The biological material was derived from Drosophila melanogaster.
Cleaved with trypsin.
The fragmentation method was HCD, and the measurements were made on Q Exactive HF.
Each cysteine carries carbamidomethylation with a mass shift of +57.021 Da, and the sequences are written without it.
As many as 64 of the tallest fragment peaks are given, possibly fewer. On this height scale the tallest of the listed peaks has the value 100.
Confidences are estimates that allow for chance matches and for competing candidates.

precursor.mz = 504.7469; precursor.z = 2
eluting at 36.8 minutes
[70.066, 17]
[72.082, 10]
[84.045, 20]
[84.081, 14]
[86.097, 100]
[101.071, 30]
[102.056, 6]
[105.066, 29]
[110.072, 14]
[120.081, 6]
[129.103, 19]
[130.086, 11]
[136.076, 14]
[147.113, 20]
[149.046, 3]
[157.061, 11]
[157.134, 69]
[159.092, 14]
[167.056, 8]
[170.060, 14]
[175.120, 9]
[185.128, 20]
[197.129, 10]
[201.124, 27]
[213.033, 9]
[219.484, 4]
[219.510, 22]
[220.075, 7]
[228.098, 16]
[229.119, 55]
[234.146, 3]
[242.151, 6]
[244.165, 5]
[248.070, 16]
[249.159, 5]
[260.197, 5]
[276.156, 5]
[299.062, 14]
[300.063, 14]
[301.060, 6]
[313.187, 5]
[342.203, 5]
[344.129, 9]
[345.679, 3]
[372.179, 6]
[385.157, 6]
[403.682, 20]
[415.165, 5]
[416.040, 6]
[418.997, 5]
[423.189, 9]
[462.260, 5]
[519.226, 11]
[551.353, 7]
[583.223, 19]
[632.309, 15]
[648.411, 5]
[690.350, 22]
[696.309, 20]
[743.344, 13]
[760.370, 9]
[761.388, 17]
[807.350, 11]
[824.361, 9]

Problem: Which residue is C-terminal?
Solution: Residue: lysine (K).

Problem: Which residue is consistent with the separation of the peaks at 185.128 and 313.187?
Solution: The peaks are 128.059 apart, matching glutamine (Q) with residue mass 128.059.

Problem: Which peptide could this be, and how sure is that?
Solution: ALQLCM[Oxidation]EK (prob. 99%)

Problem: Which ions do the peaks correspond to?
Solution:
147.113  y1
276.156  y2
423.189  y3
583.223  y4
696.309  y5
824.361  y6
185.128  b2
313.187  b3
129.103  y1-H2O
130.086  y1-NH3
519.226  y4-CH4SO
632.309  y5-CH4SO
760.370  y6-CH4SO
807.350  y6-NH3
403.682  y6-H2O^2+
157.134  a2
84.045  imm E-H2O
84.081  imm K-NH3
86.097  imm L/I
101.071  imm Q
102.056  imm E

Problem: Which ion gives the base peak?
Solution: mz=86.097; ion=imm L/I; description=the immonium ion of leucine or isoleucine

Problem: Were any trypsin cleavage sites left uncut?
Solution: No missed cleavages.

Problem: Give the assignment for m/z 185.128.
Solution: m/z 185.128 = b2; the first 2 residues (AL), charge 1+.

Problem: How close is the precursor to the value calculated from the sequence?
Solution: The m/z should be 504.7463 in theory, so the error is +1.2 ppm.